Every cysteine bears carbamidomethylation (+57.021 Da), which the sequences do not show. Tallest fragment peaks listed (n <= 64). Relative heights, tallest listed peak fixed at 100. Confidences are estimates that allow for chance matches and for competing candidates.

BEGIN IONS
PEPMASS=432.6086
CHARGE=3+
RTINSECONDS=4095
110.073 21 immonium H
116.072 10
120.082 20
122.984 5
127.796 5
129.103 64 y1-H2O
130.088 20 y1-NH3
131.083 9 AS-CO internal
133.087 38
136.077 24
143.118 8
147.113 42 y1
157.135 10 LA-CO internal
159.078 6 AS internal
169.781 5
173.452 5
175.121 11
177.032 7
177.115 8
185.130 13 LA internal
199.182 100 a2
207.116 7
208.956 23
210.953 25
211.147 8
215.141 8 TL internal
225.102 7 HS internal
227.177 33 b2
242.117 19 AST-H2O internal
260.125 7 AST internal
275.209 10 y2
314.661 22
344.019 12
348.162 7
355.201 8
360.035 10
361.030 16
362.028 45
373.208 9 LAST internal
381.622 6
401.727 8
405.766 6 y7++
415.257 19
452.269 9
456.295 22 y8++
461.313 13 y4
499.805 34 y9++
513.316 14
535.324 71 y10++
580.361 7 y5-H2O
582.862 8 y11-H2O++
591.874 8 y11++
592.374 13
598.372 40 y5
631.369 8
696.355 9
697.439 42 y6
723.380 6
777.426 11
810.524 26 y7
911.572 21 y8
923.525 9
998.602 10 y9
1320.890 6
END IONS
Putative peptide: LLASTLVHSVKK (firm, 99%)
Mods: none | Molecular formula: C59H106N16O16 | Calculated mass: 1294.7973 Da | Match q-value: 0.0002 | Protein: Bcl-2-associated transcription factor 1 (BCLAF1, Q9NYF8) | Residues whose order the peaks leave open: S9-V10

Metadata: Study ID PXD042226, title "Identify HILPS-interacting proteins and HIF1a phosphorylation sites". The sample was obtained from Homo sapiens. The sample: material: RNA pull-down eluate; treatment: bait: biotinylated sense HILPS RNA. Proteolysis: trypsin. Acquisition: HCD on Q Exactive.